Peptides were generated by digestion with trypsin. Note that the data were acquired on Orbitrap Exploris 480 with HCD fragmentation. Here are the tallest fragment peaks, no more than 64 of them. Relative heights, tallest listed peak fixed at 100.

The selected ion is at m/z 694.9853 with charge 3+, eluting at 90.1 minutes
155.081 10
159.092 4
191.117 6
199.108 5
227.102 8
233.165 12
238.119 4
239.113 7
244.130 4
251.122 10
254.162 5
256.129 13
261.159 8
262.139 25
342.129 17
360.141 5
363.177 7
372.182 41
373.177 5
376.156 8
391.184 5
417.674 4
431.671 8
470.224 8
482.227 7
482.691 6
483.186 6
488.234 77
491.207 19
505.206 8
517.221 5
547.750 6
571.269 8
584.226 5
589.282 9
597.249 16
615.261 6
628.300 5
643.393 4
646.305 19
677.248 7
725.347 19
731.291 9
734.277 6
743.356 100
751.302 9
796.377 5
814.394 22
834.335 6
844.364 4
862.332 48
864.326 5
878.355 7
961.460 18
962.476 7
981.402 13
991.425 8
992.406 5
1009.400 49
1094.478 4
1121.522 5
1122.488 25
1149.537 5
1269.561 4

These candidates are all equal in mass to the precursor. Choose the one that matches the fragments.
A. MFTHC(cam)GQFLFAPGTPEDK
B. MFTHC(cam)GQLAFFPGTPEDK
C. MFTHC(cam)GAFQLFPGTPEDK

MFTHC(cam)GQFLFAPGTPEDK, choice A.

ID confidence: confident
Identified fragments: 262.139 = y2, 391.184 = y3, 488.234 = y4, 589.282 = y5, 646.305 = y6, 743.356 = y7, 372.182 = y7(2+), 814.394 = y8, 961.460 = y9, 517.221 = b4, 677.248 = b5, 734.277 = b6, 862.332 = b7, 431.671 = b7(2+), 1009.400 = b8, 505.206 = b8(2+), 1122.488 = b9, 1269.561 = b10, 244.130 = y2-H2O, 373.177 = y3-H2O, 470.224 = y4-H2O, 571.269 = y5-H2O, 628.300 = y6-H2O, 725.347 = y7-H2O, 363.177 = y7-H2O(2+), 796.377 = y8-H2O, 251.122 = a2, 834.335 = a7, 981.402 = a8, 155.081 = PG internal, 199.108 = TP internal, 227.102 = PE internal, 233.165 = FL-CO internal, 238.119 = PGT-H2O internal, 239.113 = TH internal, 256.129 = PGT internal, 261.159 = FL internal, 342.129 = PED internal, 482.227 = PGTPE internal, 597.249 = PGTPED internal